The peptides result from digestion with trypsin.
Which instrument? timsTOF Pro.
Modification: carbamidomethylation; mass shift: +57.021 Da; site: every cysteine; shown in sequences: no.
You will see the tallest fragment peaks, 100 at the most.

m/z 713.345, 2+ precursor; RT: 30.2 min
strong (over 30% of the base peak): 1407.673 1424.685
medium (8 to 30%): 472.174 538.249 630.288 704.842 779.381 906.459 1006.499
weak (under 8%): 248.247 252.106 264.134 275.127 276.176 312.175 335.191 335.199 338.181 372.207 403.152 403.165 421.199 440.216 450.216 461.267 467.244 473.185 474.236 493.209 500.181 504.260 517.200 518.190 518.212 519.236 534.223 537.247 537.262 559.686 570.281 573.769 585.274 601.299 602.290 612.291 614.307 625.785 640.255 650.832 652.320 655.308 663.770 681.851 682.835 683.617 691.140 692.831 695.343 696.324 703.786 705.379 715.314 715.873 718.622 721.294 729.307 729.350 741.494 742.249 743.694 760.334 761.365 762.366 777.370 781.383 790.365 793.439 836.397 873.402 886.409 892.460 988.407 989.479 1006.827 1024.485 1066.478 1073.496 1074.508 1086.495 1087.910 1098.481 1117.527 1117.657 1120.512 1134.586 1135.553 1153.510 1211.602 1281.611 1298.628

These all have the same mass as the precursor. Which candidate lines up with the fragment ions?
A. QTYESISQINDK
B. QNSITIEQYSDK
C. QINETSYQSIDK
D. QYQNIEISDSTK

QYQNIEISDSTK, candidate D.

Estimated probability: 99%
Labelled peaks: 779.38 is y7 | 630.29 is b5-17 | 1006.50 is y9 | 335.19 is y3 | 892.46 is y8 | 1117.53 is y10-17 | 989.48 is y9-17 | 450.22 is y4 | 537.25 is y5 | 403.17 is b3-17 | 517.20 is b4-17 | 519.24 is y5-18 | 761.37 is y7-18 | 264.13 is a2 | 1073.50 is b9-18 | 534.22 is b4